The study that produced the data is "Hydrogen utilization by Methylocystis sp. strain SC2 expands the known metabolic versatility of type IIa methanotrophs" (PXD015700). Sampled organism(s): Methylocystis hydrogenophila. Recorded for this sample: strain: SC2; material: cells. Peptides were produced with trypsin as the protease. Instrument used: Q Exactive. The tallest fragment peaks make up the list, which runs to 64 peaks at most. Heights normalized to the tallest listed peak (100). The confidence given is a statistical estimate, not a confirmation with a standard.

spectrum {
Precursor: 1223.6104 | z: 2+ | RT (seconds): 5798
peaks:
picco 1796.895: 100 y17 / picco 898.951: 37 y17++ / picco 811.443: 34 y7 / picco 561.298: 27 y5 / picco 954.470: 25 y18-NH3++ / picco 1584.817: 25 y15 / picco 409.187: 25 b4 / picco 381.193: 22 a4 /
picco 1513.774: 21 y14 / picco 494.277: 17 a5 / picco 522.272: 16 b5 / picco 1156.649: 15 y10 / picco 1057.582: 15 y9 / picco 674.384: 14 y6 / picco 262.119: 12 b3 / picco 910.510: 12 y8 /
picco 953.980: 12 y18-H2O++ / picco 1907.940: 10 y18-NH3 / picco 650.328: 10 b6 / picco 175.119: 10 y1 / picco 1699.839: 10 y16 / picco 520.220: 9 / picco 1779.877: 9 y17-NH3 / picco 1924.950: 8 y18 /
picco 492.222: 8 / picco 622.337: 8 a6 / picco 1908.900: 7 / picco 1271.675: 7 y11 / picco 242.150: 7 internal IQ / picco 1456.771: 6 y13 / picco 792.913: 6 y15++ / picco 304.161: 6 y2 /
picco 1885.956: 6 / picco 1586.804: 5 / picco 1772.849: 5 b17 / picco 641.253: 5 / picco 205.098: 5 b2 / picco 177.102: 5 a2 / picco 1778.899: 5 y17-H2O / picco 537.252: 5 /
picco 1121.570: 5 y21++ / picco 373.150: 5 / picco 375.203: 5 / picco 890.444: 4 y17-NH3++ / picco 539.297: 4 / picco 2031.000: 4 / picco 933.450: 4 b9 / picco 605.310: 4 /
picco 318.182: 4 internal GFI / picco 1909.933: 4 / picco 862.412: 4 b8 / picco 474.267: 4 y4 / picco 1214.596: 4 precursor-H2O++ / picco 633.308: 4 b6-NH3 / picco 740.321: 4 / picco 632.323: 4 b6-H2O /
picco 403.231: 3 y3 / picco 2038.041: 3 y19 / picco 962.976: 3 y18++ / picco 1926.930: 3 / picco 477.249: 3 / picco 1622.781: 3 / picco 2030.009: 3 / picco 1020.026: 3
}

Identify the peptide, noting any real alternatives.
{"GFGFIQPDAGGQDVFVHISAVER": "99%"}